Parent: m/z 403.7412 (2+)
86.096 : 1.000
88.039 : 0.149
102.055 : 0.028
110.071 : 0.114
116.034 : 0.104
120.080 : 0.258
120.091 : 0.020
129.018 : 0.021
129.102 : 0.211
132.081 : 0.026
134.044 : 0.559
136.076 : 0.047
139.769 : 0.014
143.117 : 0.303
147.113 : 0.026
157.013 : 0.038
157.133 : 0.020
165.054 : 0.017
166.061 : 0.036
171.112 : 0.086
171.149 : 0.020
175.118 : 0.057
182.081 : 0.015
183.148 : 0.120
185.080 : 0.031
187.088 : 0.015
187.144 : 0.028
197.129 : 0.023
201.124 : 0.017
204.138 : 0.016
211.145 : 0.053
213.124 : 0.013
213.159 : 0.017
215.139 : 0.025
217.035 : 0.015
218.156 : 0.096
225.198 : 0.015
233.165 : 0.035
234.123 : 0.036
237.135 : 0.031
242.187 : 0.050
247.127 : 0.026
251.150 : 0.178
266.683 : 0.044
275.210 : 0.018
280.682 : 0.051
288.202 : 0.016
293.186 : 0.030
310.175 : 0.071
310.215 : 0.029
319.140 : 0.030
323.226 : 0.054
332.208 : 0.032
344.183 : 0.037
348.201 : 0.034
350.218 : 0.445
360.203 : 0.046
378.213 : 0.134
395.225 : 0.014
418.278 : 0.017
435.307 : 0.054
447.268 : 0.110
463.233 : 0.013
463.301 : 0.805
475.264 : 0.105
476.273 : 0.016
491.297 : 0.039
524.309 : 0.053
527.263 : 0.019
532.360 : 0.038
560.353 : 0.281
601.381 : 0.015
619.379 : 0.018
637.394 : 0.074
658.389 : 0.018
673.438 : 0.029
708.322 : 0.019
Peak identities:
m/z 134.04: y1
m/z 247.13: y2
m/z 344.18: y3
m/z 251.15: b2
m/z 350.22: b3
m/z 463.30: b4
m/z 560.35: b5
m/z 280.68: b5++
m/z 673.44: b6
m/z 116.03: y1-H2O
m/z 332.21: b3-H2O
m/z 435.31: a4
m/z 532.36: a5
m/z 395.23: precursor-NH3++
m/z 183.15: internal-LP-CO
m/z 211.15: internal-LP
m/z 213.16: internal-VL
m/z 237.14: internal-HV
m/z 447.27: internal-HVLP
m/z 86.10: immonium L/I
m/z 88.04: immonium D
m/z 110.07: immonium H
Candidate: IHVLPID
Probability correct: 90%
Cleavages seen: 5 of 6 | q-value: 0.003

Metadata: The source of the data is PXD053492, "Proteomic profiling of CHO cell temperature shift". This sample is of Cricetulus griseus origin. The study asks how lowering culture temperature changes the proteome of a monoclonal antibody-producing CHO-K1 cell line. Shake-flask cultures were grown at 37 °C, and after 48 h some flasks were shifted to 31 °C while the others stayed at 37 °C. Cells were sampled for label-free LC-MS/MS proteomics. Sample details: strain: CHO-K1 (monoclonal antibody producing); material: cells; medium: SFM-II; treatment: temperature shift to 31 °C. Protease used: trypsin. How were the spectra acquired? On Orbitrap Eclipse, using HCD.